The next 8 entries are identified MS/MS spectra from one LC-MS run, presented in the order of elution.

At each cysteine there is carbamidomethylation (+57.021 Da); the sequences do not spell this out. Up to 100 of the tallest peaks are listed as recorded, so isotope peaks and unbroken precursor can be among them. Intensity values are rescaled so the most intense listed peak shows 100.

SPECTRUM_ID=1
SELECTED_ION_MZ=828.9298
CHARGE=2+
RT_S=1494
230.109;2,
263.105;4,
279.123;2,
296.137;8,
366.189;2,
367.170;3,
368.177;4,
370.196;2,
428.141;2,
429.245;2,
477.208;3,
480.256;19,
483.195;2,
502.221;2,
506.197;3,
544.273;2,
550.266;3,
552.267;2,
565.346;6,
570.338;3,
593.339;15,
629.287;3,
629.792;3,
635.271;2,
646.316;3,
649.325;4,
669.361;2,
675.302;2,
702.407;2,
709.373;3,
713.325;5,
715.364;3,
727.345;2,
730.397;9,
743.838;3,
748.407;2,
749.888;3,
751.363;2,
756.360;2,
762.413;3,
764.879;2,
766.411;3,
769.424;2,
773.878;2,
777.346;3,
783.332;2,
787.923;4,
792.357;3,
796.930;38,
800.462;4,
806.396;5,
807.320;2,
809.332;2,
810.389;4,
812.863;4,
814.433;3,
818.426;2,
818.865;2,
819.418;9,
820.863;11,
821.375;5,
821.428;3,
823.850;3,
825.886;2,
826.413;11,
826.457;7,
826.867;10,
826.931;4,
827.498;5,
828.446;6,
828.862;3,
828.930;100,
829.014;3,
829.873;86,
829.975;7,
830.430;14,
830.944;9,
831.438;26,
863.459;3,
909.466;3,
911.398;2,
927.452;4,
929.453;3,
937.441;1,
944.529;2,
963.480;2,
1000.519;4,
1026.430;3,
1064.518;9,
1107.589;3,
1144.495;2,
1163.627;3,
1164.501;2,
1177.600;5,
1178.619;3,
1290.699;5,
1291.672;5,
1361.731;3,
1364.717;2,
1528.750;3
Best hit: TGHALLHTLYGQAM(+15.99)K 0.99
Ions assigned: 828.93 (precursor 2+), 796.93 (precursor-CH4SO 2+), 831.44 (b8), 480.26 (b5), 593.34 (b6), 826.41 (y7), 730.40 (b7), 1064.52 (y9), 296.14 (b3), 565.35 (a6), 713.33 (y6), 1290.70 (y11), 1177.60 (y10), 1000.52 (y9-CH4SO), 649.33 (y6-CH4SO), 927.45 (y8), 1107.59 (b10), 762.41 (y7-CH4SO), 1361.73 (y12), 749.89 (y13 2+), 863.46 (y8-CH4SO), 367.17 (b4), 550.27 (y5), 944.53 (b9), 429.25 (y4-CH4SO), 702.41 (a7)

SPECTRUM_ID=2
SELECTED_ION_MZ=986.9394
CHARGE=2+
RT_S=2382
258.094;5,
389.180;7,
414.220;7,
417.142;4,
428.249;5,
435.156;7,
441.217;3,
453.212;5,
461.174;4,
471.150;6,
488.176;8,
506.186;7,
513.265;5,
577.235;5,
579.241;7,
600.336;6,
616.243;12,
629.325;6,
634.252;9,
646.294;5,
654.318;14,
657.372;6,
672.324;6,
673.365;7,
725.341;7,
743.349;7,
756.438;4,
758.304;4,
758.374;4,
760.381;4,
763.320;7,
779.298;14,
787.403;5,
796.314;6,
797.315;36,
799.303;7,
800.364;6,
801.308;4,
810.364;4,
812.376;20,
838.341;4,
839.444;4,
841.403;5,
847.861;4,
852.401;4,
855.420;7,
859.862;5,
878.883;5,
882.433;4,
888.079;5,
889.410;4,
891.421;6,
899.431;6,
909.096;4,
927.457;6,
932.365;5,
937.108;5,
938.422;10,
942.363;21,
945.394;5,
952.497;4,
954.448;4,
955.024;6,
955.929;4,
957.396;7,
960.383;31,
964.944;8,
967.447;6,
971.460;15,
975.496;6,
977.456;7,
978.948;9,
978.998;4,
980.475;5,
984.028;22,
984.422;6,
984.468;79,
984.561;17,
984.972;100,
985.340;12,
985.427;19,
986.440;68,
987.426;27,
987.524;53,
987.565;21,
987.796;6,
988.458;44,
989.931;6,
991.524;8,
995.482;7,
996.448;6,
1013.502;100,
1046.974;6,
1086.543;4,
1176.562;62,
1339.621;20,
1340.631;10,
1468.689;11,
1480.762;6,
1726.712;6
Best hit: SMESAQYYPENDLAQAR 0.99
Ions assigned: 1013.50 (y9), 1176.56 (y10), 797.32 (b7), 960.38 (b8), 942.36 (b8-H2O), 1339.62 (y11), 779.30 (b7-H2O), 616.24 (b6-H2O), 1340.63 (y11 13C), 634.25 (b6), 488.18 (b5-H2O), 673.37 (y6), 506.19 (b5), 725.34 (y12-H2O 2+), 435.16 (b4), 995.48 (y9-H2O), 899.43 (y8-NH3), 787.40 (y7), 417.14 (b4-H2O)

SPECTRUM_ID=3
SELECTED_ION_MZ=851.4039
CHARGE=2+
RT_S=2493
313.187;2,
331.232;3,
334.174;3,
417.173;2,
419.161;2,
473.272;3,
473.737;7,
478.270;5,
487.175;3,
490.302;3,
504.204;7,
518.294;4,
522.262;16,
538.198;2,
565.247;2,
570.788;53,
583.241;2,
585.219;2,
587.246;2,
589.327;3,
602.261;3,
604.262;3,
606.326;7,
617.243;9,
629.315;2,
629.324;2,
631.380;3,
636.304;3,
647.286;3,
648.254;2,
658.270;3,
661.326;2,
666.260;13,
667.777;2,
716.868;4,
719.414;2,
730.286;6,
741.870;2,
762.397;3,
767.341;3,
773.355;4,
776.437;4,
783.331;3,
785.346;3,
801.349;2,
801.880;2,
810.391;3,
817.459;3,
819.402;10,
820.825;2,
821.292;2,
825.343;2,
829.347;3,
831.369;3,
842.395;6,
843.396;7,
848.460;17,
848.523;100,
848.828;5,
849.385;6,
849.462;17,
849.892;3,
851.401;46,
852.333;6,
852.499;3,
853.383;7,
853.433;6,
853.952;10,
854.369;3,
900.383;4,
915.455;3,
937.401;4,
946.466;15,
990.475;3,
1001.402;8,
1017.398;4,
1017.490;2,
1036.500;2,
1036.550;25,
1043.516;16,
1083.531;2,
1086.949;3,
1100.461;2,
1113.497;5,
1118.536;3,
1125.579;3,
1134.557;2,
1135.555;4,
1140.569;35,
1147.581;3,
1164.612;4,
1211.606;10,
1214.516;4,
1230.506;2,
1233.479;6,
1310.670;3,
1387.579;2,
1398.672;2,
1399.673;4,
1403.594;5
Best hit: VGM(+15.99)SM(+15.99)QPYGIQSMLK 0.90
Ions assigned: 851.40 (precursor 2+), 1036.55 (y9), 666.26 (b6), 819.40 (precursor-CH4SO 2+), 606.33 (y5), 842.40 (precursor-H2O 2+), 478.27 (y4), 773.36 (y13 2+), 1164.61 (y10), 776.44 (y7), 1147.58 (y10-NH3), 602.26 (b6-CH4SO), 801.88 (y14 2+), 719.41 (y6), 1398.67 (y12), 648.25 (b6-H2O), 538.20 (b5)

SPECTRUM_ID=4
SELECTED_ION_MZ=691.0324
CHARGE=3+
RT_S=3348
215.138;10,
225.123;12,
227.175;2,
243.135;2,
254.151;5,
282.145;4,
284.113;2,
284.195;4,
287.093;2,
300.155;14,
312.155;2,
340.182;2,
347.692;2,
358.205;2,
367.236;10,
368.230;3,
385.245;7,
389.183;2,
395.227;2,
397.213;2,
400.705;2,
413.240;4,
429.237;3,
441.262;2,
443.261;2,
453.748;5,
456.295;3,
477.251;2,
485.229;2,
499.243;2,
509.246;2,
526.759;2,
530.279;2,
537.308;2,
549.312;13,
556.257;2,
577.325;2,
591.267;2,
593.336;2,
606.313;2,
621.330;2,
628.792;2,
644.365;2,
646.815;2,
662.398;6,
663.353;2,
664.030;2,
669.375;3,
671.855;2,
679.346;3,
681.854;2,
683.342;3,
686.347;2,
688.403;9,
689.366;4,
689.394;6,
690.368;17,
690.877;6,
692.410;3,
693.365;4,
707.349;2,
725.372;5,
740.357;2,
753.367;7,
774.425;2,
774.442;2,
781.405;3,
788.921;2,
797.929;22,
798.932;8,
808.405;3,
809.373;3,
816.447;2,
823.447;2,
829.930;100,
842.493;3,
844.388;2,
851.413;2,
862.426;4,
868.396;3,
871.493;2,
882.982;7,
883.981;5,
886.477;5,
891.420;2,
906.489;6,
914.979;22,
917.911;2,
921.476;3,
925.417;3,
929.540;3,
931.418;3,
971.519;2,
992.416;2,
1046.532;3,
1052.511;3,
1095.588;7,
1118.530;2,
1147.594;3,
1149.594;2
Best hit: ELGLPIRPECPM(+15.99)IGFIGR 0.99
Ions assigned: 829.93 (y14 2+), 914.98 (y16 2+), 797.93 (y14-CH4SO 2+), 300.16 (b3), 549.31 (y5), 225.12 (b2-H2O), 215.14 (a2), 882.98 (y16-CH4SO 2+), 385.25 (a4), 753.37 (int(PIRPEC)), 906.49 (y8), 662.40 (y6), 886.48 (y15 2+), 453.75 (y8 2+), 282.15 (b3-H2O), 413.24 (b4), 284.20 (int(LGL)), 1147.59 (b10-H2O), 842.49 (y8-CH4SO), 781.41 (y13 2+), 243.14 (b2), 395.23 (b4-H2O), 971.52 (y17 2+), 646.82 (y11 2+)

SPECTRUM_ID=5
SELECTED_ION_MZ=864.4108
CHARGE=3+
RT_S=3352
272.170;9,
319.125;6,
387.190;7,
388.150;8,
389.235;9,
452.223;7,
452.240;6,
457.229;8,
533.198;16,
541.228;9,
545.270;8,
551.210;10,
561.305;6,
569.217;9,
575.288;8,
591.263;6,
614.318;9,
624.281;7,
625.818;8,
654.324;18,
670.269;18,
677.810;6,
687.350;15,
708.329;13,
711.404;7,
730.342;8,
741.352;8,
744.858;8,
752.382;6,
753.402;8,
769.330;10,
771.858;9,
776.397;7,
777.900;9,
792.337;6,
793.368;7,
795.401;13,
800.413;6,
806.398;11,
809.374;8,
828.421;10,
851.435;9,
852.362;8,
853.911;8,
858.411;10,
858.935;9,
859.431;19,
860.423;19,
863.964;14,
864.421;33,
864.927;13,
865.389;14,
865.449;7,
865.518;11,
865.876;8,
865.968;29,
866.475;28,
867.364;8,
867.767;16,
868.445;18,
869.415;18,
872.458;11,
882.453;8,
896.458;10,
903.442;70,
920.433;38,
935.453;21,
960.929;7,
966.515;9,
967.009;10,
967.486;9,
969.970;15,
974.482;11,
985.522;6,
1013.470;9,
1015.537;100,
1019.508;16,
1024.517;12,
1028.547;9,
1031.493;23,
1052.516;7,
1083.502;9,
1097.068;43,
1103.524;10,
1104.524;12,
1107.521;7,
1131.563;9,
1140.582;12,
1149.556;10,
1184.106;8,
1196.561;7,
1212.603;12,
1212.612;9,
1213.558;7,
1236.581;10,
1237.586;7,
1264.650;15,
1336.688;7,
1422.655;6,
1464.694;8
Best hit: EASALRDELDM(+15.99)LQEENENVLEK 0.90
Ions assigned: 860.42 (y14 2+), 1104.52 (y9 13C), 974.48 (y8), 1103.52 (y9), 828.42 (y7-NH3), 858.41 (precursor-H2O 3+), 389.24 (y3), 1083.50 (b10-NH3), 967.49 (b9-H2O), 809.37 (b14 2+), 744.86 (b13 2+), 1213.56 (y10-H2O), 624.28 (b11 2+)

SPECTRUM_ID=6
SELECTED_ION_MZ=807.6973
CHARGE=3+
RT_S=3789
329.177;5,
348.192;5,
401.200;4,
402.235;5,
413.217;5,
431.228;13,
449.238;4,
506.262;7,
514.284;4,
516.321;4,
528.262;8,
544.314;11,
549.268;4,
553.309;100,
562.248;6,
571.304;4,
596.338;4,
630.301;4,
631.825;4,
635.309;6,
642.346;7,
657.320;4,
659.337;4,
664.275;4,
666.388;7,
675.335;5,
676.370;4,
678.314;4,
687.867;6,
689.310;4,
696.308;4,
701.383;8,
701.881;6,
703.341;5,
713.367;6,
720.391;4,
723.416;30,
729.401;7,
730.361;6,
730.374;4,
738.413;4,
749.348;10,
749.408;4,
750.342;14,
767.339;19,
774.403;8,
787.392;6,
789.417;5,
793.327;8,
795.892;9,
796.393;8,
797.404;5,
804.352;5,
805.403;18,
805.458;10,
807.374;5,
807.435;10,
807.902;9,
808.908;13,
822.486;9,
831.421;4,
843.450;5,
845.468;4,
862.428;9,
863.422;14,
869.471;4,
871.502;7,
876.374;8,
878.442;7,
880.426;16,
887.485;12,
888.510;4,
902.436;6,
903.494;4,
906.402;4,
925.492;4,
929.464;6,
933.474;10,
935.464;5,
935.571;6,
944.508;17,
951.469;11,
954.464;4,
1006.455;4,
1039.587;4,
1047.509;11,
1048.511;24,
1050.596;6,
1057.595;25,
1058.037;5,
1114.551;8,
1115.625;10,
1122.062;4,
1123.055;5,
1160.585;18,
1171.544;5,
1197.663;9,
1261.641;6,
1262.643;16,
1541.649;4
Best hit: ACDAFVELADASGYALAM(+15.99)M(+15.99)PSAK 0.90
Ions assigned: 767.34 (y7), 880.43 (y8), 951.47 (y9), 749.35 (y15-H2O 2+), 862.43 (y8-H2O), 793.33 (b7), 402.24 (y4), 1171.54 (y11), 703.34 (y7-CH4SO), 696.31 (y6), 549.27 (y5), 906.40 (b8), 664.28 (b6), 1541.65 (b15)

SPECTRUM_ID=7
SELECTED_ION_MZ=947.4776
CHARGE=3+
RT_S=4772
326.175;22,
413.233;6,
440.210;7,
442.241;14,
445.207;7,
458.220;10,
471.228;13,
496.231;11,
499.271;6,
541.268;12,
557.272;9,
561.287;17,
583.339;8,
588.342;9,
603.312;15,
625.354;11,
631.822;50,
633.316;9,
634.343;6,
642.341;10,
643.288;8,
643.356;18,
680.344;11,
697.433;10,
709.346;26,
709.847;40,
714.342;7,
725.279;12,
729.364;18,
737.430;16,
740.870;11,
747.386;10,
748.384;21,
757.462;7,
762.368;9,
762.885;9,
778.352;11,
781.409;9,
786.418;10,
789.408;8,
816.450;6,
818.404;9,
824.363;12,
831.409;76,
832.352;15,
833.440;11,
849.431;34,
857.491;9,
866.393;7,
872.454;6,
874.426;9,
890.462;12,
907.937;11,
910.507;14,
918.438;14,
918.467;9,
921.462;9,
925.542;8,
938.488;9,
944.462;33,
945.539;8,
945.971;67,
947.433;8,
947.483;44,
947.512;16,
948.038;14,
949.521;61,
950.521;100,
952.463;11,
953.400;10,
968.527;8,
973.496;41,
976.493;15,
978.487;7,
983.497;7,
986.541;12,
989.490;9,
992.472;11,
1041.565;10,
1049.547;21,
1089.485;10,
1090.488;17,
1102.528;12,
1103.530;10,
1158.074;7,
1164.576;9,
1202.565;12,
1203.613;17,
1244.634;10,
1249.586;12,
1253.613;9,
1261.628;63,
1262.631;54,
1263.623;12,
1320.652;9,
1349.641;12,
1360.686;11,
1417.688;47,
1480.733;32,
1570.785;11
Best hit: SILESILTEAM(+15.99)FEVPDSITEGSQSIK 0.90
Ions assigned: 1261.63 (y12), 1262.63 (y12 13C), 849.43 (y8), 1480.73 (b13), 748.38 (y7), 1049.55 (y10), 986.54 (b9), 625.35 (b6-H2O), 1360.69 (y13), 992.47 (y18 2+), 857.49 (b8), 1164.58 (y11), 918.47 (y25 3+), 1320.65 (y24 2+), 968.53 (b9-H2O)

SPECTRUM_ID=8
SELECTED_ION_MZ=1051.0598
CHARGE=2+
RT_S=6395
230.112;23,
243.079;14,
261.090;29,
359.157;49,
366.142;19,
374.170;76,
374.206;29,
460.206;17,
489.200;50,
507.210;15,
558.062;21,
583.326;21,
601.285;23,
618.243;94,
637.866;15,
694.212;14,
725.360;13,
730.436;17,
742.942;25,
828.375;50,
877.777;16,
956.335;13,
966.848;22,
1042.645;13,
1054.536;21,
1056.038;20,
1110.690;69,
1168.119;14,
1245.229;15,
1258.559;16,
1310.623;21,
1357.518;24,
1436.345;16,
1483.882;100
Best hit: (+42.01)-SMIDEPLYPIAVLIDELK 0.90
Ions assigned: 1483.88 (y13), 618.24 (b5), 374.17 (b3), 1110.69 (y10), 828.38 (b7), 489.20 (b4), 261.09 (b2), 374.21 (int(PLY)), 730.44 (y6), 243.08 (b2-H2O)

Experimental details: organism=Arabidopsis thaliana. Conditions of this sample: extract: IgG bead affinity purification, in-gel tryptic digest. Proteins were digested with trypsin. Tandem mass spectra were obtained on maXis.